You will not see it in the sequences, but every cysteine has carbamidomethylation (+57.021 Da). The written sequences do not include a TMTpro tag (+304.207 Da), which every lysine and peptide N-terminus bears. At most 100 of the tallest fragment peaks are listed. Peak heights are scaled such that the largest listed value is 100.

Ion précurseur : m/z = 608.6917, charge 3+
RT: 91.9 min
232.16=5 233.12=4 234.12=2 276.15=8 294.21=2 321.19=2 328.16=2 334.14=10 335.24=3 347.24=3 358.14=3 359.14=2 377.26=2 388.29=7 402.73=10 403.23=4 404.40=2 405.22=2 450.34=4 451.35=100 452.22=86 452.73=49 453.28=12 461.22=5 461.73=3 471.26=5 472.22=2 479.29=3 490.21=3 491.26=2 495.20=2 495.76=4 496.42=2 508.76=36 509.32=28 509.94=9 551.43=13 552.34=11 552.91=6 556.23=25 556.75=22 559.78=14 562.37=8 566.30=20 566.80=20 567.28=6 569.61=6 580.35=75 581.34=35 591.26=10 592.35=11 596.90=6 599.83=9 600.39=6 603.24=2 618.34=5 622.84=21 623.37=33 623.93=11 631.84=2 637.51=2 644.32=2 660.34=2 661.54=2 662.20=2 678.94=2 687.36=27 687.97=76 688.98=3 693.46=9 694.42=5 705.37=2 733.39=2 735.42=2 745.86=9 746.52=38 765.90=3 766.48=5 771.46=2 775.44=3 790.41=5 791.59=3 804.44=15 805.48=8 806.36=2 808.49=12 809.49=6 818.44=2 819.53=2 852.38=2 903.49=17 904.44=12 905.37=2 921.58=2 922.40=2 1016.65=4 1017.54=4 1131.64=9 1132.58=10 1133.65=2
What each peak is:
mz,ion
347.24,y3++
402.73,b5++
451.35,y1
452.73,b6++
461.22,y5++
508.76,b7++
562.37,y2-H2O
566.30,b8++
580.35,y2
581.34,y2 isotope
600.39,b3-H2O
618.34,b3
622.84,b9++
693.46,y3
694.42,y3 isotope
733.39,b4
804.44,b5
805.48,b5 isotope
808.49,y4
809.49,y4 isotope
903.49,b6
904.44,b6 isotope
921.58,y5
1016.65,b7
1131.64,b8
Ranked matches:
1. EAIDAVLDLEK (confidence 0.99)
PTMs: only the fixed ones | Calculated monoisotopic mass: 1823.0537 Da | Precursor mass error: -0.2 ppm | Cleavages seen: 8 of 10 | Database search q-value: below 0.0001

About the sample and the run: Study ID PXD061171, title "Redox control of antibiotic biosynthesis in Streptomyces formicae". Taxon: Streptomyces formicae. Recorded for this sample: material: whole-cell biomass; medium: SFM agar; time: 5 days growth. Enzymatic digestion was performed using trypsin. Fragmentation by CID; spectra measured on Orbitrap Eclipse. Fragment tolerance: 0.5 m/z.